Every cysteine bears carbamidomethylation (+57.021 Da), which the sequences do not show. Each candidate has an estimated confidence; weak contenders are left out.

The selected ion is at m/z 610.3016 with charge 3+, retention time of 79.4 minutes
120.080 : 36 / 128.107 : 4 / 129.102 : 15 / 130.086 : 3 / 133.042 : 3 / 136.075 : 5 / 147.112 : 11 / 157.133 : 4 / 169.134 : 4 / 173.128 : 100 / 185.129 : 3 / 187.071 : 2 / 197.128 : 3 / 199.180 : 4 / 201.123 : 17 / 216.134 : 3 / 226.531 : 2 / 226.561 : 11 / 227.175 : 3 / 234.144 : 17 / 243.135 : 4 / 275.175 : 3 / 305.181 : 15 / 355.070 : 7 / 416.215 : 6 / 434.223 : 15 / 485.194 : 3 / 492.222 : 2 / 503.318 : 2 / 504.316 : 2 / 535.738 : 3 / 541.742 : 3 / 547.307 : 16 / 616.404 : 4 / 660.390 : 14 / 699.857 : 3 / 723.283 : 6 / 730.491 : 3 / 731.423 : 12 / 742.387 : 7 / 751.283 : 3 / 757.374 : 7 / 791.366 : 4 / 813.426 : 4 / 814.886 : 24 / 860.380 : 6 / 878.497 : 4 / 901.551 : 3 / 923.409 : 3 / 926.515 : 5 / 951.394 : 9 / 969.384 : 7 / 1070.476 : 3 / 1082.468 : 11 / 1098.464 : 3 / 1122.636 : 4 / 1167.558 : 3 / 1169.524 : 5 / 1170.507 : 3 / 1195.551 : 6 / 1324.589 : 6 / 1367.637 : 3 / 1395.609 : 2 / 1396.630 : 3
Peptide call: SLDDRFGCFALIEASK (confidence 99%)
Monoisotopic mass: 1827.8825 Da; Share of listed intensity explained: 70%; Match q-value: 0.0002; From protein: M42 family peptidase (CBS1_01645, A0ABX5QQC6); Taxon: Fervidobacterium changbaicum; Observed mass: 1827.883 Da
Fragment assignments: 147.11 = y1 | 234.14 = y2 | 305.18 = y3 | 434.22 = y4 | 547.31 = y5 | 660.39 = y6 | 731.42 = y7 | 878.50 = y8 | 699.86 = y12^2+ | 757.37 = y13^2+ | 814.89 = y14^2+ | 201.12 = b2 | 791.37 = b7 | 951.39 = b8 | 1098.46 = b9 | 129.10 = y1-H2O | 130.09 = y1-NH3 | 216.13 = y2-H2O | 416.22 = y4-H2O | 173.13 = a2 | 157.13 = int. AL-CO | 185.13 = int. AL | 199.18 = int. LI-CO | 227.18 = int. LI | 243.14 = int. IE | 492.22 = int. CFAL | 120.08 = Imm-F | 133.04 = Imm-C(cam)

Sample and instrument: The specimen is from Fervidobacterium changbaicum. The sample: strain: CBS-1; genome: CP026721. The protease used was trypsin. Acquired on Orbitrap Exploris 480.